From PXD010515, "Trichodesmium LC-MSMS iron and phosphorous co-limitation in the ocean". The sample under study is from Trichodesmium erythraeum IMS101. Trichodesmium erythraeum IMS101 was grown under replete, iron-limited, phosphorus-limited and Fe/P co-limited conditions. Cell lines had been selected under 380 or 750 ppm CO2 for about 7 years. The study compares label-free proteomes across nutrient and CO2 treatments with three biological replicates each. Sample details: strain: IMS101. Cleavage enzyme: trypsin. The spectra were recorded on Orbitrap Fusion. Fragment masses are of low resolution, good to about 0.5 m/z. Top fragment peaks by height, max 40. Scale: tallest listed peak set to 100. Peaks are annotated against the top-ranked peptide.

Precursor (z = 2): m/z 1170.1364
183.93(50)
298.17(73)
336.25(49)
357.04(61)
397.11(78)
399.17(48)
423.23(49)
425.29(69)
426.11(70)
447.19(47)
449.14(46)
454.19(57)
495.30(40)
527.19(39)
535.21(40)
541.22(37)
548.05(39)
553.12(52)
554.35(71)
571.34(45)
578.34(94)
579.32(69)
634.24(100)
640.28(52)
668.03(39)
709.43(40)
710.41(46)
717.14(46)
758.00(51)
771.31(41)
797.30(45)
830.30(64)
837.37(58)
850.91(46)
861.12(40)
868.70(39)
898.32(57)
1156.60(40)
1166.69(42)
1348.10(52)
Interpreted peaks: 634.24 -> y6; 397.11 -> b4; 298.17 -> b3; 837.37 -> y17(2+); 454.19 -> b5; 553.12 -> b6; 535.21 -> b6-18; 1156.60 -> y12
First choice: PEAVGVIEAIGFPGILAAADAMVK
Estimated confidence: fairly confident, 90%
PTMs: none
Error: -1.0 ppm
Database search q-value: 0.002
Measured neutral mass: 2338.258 Da